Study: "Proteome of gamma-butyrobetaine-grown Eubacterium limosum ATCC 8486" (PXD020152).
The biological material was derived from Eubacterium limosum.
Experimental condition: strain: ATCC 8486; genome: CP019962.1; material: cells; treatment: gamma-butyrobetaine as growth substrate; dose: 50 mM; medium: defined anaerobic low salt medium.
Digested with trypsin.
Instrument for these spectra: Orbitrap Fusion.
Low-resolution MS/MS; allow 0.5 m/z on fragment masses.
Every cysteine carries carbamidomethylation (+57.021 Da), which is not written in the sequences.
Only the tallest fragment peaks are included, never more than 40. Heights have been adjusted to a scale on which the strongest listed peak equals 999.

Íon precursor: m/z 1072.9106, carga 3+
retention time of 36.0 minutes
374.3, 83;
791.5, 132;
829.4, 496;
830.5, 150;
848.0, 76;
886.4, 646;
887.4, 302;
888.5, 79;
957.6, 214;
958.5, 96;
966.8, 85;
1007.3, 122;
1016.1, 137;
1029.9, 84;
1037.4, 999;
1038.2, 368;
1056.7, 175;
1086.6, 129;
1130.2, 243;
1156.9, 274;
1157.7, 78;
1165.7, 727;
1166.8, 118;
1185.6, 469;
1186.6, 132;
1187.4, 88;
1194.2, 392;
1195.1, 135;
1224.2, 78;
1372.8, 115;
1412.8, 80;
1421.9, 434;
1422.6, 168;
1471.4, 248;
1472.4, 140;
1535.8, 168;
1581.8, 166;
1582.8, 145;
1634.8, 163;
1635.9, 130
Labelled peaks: 374.3 = y3, 829.4 = y7, 886.4 = y8, 957.6 = y9, 1086.6 = y10, 1185.6 = y11, 1581.8 = y15, 791.5 = y15++, 966.8 = b18++, 1194.2 = b23++, 1372.8 = b26++, 1421.9 = b27++, 1165.7 = b22++ or b10, 1535.8 = b29++ or y29-H2O++, 830.5 = y7 iso1, 887.4 = y8 iso1, 958.5 = y9 iso1, 1186.6 = y11 iso1, 1582.8 = y15 iso1
Putative IDs:
1) KIGM(ox)TQIFTENGTVVPVTVVEAGPCVVVQK | 90%
Modified residues: oxidation on M4 | Error: +5.1 ppm | Bond coverage: 9 of 29 | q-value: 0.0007 | Source protein: Large ribosomal subunit protein uL3 (rplC, A0A6N2ZUC4) | Protein's organism: Eubacterium limosum | Measured neutral mass: 3215.710 Da